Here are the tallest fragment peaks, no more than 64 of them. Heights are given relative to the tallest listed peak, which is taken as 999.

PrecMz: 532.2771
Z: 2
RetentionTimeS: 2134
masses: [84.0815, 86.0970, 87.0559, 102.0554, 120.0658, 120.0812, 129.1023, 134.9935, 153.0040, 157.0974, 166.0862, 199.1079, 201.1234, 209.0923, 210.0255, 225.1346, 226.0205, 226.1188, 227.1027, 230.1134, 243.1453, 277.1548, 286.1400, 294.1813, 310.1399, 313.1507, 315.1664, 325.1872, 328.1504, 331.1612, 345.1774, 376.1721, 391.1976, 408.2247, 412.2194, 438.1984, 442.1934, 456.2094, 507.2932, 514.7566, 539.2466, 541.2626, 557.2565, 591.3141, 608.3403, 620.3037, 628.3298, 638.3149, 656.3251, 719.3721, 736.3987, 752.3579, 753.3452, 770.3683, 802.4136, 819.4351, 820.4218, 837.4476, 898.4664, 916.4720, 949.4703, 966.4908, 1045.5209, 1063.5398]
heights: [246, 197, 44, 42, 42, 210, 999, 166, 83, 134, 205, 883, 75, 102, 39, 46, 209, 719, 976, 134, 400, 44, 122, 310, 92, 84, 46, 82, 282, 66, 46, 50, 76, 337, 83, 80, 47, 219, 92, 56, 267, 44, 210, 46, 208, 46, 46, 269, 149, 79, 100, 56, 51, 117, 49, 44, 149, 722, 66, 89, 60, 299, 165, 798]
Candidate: PETQTVNKF
Match probability: 0.99
Could also be: none found
Error: +4.8 ppm; Intensity explained: 71%; Bond coverage: 8 of 8; Residues whose order the peaks leave open: none
Ions assigned: 84.08 K-NH3 immonium, 87.06 N immonium, 102.06 E immonium, 120.08 F immonium, 166.09 y(1), 199.11 a(2), 201.12 TV internal, 209.09 b(2)-H2O, 227.10 b(2), 230.11 TQ internal, 243.15 NK internal, 277.15 y(2)-NH3, 294.18 y(2), 310.14 b(3)-H2O, 313.15 TQT-H2O internal, 315.17 TVN internal, 328.15 b(3), 331.16 TQT internal, 391.20 y(3)-NH3, 408.22 y(3), 438.20 b(4)-H2O, 456.21 b(4), 507.29 y(4), 539.25 b(5)-H2O, 557.26 b(5), 591.31 y(5)-NH3, 608.34 y(5), 628.33 a(6), 638.31 b(6)-H2O, 656.33 b(6), 719.37 y(6)-NH3, 736.40 y(6), 752.36 b(7)-H2O, 753.35 b(7)-NH3, 770.37 b(7), 819.44 y(7)-H2O, 820.42 y(7)-NH3, 837.45 y(7), 898.47 b(8), 949.47 y(8)-NH3, 966.49 y(8), 1063.54 precursor

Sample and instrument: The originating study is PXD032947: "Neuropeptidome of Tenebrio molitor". Organism(s): Tenebrio molitor. The samples were not digested with a protease. Tandem mass spectra were obtained on Q Exactive.